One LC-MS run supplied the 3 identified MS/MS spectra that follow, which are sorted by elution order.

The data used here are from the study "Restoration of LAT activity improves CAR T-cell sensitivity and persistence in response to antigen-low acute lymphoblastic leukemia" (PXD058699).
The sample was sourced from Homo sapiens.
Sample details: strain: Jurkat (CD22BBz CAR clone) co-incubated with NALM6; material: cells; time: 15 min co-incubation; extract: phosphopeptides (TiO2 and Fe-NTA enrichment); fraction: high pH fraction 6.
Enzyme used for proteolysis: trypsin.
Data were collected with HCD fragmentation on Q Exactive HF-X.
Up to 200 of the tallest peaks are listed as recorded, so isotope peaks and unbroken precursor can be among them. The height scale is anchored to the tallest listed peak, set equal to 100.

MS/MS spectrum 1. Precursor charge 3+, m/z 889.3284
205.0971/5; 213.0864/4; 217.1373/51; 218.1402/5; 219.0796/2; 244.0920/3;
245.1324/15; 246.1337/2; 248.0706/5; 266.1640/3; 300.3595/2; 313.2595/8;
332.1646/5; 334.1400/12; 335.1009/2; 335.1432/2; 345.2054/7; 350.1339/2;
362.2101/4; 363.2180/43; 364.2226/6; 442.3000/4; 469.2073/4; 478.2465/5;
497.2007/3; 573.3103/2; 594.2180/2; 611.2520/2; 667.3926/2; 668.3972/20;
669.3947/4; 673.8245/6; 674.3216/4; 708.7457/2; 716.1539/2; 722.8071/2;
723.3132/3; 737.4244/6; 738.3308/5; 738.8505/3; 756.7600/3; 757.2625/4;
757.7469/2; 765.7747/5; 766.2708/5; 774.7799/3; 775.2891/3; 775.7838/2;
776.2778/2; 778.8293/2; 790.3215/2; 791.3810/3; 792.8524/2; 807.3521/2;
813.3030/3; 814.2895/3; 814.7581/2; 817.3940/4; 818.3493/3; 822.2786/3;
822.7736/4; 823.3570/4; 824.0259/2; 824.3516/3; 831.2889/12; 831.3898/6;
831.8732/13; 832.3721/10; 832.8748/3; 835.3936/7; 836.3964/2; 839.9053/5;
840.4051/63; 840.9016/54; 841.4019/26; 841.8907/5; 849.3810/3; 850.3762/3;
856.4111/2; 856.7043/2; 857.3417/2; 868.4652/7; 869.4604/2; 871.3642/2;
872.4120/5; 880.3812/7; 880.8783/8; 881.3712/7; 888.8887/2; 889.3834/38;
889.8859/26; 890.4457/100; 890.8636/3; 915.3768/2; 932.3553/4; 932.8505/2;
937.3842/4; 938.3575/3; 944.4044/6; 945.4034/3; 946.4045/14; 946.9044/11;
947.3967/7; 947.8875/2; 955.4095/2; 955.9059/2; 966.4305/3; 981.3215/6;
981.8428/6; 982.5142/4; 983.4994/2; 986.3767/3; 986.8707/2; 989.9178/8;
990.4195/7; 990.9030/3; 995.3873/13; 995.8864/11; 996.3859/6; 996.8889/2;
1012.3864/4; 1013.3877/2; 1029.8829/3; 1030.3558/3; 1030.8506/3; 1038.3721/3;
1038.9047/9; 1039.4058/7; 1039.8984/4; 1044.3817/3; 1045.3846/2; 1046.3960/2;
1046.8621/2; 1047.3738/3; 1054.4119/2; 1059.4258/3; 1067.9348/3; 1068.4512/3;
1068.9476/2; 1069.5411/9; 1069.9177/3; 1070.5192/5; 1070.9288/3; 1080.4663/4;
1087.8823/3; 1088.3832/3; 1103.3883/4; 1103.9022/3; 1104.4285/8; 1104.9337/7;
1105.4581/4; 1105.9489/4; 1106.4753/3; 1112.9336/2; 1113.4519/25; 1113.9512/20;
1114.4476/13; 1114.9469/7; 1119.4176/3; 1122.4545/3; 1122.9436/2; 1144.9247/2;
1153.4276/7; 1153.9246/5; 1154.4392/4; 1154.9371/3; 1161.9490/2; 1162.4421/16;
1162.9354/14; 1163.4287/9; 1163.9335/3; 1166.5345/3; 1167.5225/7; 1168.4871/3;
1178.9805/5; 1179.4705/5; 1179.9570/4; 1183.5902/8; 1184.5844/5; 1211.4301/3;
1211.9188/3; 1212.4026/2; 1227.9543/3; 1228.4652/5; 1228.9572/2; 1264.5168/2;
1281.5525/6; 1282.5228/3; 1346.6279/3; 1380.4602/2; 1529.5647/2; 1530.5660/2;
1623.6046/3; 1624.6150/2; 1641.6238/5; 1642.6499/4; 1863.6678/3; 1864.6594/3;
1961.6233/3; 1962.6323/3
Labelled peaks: 266.16 [y2]; 363.22 [y3]; 478.25 [y4]; 738.33 [y6]; 1044.38 [y16 2+]; 1211.43 [y19 2+]; 245.13 [b2]; 332.16 [b3]; 1030.36 [b16 2+]; 345.21 [y3-H2O]; 807.35 [y7-H3PO4]; 944.40 [y8-H3PO4]; 995.39 [y16-H3PO4 2+]; 1038.90 [y17-H3PO4 2+]; 1227.95 [y20-H3PO4 2+]; 1162.44 [b10-H2O]; 1103.39 [b18-H3PO4 2+]; 217.14 [a2]; 335.10 [int. SC(cam)S]; 218.14 [a2 iso1]; 246.13 [b2 iso1]; 364.22 [y3 iso1]; 945.40 [y8-H3PO4 iso1]; 995.89 [y16-H3PO4 2+ iso1]; 996.39 [y16-H3PO4 2+ iso2]; 996.89 [y16-H3PO4 2+ iso3]; 1030.85 [b16 2+ iso1]; 1039.41 [y17-H3PO4 2+ iso1]; 1039.90 [y17-H3PO4 2+ iso2]; 1228.47 [y20-H3PO4 2+ iso1]; 1228.96 [y20-H3PO4 2+ iso2]
Possible peptides:
#1 IMSC(cam)SPDTQC(cam)S(ph)R(+6)DHS(ph)MEDPDK(+4) [fairly confident, 95%]

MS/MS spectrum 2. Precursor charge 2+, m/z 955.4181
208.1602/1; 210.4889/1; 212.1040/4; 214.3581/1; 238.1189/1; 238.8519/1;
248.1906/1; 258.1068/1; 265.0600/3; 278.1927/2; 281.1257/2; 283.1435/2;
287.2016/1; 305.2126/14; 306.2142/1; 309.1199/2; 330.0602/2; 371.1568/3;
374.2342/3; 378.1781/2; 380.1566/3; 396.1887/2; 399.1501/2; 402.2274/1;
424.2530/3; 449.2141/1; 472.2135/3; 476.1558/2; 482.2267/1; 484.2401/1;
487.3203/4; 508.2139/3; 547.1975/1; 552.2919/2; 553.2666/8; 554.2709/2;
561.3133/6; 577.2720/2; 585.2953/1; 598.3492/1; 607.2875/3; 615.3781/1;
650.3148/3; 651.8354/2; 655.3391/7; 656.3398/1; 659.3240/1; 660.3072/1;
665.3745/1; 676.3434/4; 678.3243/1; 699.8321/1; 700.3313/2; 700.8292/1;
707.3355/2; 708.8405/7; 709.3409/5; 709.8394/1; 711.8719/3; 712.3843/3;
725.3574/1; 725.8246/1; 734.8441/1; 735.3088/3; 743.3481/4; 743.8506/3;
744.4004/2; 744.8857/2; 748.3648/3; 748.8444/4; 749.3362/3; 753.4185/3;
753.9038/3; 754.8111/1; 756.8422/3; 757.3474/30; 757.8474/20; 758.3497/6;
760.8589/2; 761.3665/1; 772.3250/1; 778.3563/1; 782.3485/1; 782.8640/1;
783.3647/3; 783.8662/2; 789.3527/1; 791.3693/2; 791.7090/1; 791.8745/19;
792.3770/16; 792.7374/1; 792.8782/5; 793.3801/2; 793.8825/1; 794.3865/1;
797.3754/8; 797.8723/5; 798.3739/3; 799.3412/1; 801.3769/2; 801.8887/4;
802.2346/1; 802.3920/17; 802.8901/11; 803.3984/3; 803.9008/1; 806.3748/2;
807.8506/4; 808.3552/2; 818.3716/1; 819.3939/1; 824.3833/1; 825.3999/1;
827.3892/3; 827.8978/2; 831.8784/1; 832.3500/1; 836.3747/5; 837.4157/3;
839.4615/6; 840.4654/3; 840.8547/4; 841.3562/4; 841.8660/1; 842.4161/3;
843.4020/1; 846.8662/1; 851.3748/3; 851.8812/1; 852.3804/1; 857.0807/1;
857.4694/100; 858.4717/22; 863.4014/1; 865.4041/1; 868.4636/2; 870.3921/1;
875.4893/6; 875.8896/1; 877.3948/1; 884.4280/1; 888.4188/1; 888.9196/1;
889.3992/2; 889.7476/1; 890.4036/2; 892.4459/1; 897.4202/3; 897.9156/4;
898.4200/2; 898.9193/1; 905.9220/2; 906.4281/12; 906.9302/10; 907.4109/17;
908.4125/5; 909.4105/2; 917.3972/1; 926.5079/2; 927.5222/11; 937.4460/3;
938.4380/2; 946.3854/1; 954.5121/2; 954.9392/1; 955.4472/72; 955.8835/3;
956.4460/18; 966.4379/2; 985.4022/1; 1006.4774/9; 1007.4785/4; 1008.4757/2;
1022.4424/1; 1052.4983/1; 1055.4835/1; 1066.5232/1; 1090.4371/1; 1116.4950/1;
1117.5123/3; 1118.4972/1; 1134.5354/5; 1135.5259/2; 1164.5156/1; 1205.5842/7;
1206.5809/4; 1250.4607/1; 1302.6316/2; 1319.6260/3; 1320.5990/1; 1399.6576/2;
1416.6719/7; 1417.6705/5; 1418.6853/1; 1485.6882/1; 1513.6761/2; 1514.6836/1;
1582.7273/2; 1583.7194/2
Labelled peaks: 424.25 [y3]; 561.31 [y4]; 676.34 [y5]; 836.37 [y6]; 907.41 [y7]; 1006.48 [y8]; 1134.54 [y9]; 1205.58 [y10]; 1319.63 [y11]; 660.31 [y11 2+]; 1416.67 [y12]; 708.84 [y12 2+]; 840.85 [y14 2+]; 659.32 [y5-NH3]; 818.37 [y6-H2O]; 889.40 [y7-H2O]; 1117.51 [y9-NH3]; 1399.66 [y12-NH3]; 699.83 [y12-H2O 2+]; 700.33 [y12-NH3 2+]; 1485.69 [y13-H3PO4]; 743.35 [y13-H3PO4 2+]; 1582.73 [y14-H3PO4]; 791.87 [y14-H3PO4 2+]; 832.35 [y14-NH3 2+]; 827.39 [y15-H3PO4 2+]; 212.10 [b3-H2O]; 396.19 [b5-H3PO4]; 476.16 [b5-H2O]; 607.29 [b7-H3PO4]; 678.32 [b8-H3PO4]; 806.37 [b9-H3PO4]; 906.43 [precursor-H3PO4 2+]; 283.14 [int. PNA]; 547.20 [int. PS(ph)PNA]; 700.83 [y12-NH3 2+ iso1]; 709.34 [y12 2+ iso1]; 709.84 [y12 2+ iso2]; 743.85 [y13-H3PO4 2+ iso1]; 792.38 [y14-H3PO4 2+ iso1]; 792.88 [y14-H3PO4 2+ iso2]; 793.38 [y14-H3PO4 2+ iso3]; 827.90 [y15-H3PO4 2+ iso1]; 841.36 [y14 2+ iso1]; 890.40 [y7-H2O iso1]; 906.93 [precursor-H3PO4 2+ iso1]; 908.41 [y7 iso1]; 909.41 [y7 iso2]; 1007.48 [y8 iso1]; 1008.48 [y8 iso2]; 1206.58 [y10 iso1]; 1417.67 [y12 iso1]; 1418.69 [y12 iso2]; 1583.72 [y14-H3PO4 iso1]
Possible peptides:
#1 ASAPS(ph)PNAQVAC(cam)DHC(cam)LK(+4) [confident, 99%]

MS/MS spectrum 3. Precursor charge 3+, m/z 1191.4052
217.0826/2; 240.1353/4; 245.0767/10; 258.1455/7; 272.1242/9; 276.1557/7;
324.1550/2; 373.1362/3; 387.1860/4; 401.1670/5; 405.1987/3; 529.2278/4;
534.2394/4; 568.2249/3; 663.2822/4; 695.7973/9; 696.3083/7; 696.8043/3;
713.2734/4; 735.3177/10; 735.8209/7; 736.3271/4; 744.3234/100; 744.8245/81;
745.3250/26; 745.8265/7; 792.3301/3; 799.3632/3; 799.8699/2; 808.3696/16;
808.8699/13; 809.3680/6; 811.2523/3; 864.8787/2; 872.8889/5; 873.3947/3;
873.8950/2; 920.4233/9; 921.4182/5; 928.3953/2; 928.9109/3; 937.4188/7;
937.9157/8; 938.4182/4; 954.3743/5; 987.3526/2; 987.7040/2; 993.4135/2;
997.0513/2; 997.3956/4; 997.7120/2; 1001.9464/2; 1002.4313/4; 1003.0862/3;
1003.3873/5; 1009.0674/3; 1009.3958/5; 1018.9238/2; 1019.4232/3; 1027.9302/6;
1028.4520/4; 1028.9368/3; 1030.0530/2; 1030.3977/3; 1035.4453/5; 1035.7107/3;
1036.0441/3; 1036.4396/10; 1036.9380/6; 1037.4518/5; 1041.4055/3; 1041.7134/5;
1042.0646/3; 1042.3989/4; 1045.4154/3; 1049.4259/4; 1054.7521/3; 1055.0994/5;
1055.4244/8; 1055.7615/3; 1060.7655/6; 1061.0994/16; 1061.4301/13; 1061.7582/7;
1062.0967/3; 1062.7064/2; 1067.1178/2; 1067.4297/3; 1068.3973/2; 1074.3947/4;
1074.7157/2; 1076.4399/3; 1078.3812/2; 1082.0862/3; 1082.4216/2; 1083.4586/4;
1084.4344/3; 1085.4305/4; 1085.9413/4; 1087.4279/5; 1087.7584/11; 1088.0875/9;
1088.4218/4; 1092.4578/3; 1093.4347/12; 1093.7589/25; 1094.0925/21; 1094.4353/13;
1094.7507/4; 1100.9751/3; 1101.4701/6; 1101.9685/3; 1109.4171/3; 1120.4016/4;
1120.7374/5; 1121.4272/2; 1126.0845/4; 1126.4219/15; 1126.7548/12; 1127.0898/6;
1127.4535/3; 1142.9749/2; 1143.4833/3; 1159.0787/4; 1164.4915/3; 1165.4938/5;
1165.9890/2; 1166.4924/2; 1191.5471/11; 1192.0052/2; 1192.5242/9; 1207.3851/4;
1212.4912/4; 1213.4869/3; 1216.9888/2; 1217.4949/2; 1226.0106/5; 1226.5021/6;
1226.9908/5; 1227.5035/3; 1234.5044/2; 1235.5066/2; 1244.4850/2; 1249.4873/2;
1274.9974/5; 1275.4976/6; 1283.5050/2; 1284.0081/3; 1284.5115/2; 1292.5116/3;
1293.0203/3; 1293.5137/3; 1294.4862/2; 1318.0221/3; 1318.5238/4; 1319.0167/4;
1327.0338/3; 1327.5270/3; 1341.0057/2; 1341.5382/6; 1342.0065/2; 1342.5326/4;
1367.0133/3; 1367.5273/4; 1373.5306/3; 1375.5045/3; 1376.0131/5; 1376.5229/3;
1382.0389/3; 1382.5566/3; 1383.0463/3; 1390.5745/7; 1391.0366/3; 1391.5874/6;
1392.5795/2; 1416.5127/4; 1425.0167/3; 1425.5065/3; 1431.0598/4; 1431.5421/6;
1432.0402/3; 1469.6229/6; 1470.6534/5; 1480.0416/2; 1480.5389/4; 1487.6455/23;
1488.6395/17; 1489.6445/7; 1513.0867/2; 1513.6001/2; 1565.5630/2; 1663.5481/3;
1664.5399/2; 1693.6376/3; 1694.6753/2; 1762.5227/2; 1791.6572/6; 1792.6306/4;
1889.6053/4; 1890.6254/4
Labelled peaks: 276.16 [y2]; 405.20 [y3]; 534.24 [y4]; 663.28 [y5]; 792.33 [y6]; 920.42 [y7]; 1035.45 [y8]; 1164.49 [y9]; 1390.57 [y11]; 695.80 [y11 2+]; 1487.65 [y12]; 744.32 [y12 2+]; 808.37 [y13 2+]; 872.89 [y14 2+]; 937.42 [y15 2+]; 1001.95 [y16 2+]; 1085.43 [y17 2+]; 272.12 [b3]; 401.17 [b4]; 529.23 [b5]; 811.25 [b7]; 258.15 [y2-H2O]; 387.19 [y3-H2O]; 1469.62 [y12-H2O]; 735.32 [y12-H2O 2+]; 799.36 [y13-H2O 2+]; 928.40 [y15-H2O 2+]; 928.91 [y15-NH3 2+]; 993.41 [y16-NH3 2+]; 1036.44 [y17-H3PO4 2+]; 1076.44 [y17-H2O 2+]; 1100.98 [y18-H3PO4 2+]; 1165.49 [y19-H3PO4 2+]; 713.27 [b7-H3PO4]; 217.08 [int. DE-CO]; 245.08 [int. DE]; 324.16 [int. PPE]; 373.14 [int. DEQ]; 568.22 [int. PPEED]; 735.82 [y12-H2O 2+ iso1]; 736.33 [y12-H2O 2+ iso2]; 744.82 [y12 2+ iso1]; 745.33 [y12 2+ iso2]; 745.83 [y12 2+ iso3]; 799.87 [y13-H2O 2+ iso1]; 808.87 [y13 2+ iso1]; 809.37 [y13 2+ iso2]; 873.39 [y14 2+ iso1]; 873.90 [y14 2+ iso2]; 937.92 [y15 2+ iso1]; 938.42 [y15 2+ iso2]; 1036.94 [y17-H3PO4 2+ iso1]; 1085.94 [y17 2+ iso1]; 1101.47 [y18-H3PO4 2+ iso1]; 1101.97 [y18-H3PO4 2+ iso2]; 1165.99 [y19-H3PO4 2+ iso1]; 1166.49 [y19-H3PO4 2+ iso2]; 1391.59 [y11 iso1]; 1392.58 [y11 iso2]; 1488.64 [y12 iso1]; 1489.64 [y12 iso2]
Possible peptides:
#1 GVDEQS(ph)DS(ph)S(ph)EES(ph)EEEKPPEEDKEEEEEK [confident, 98%]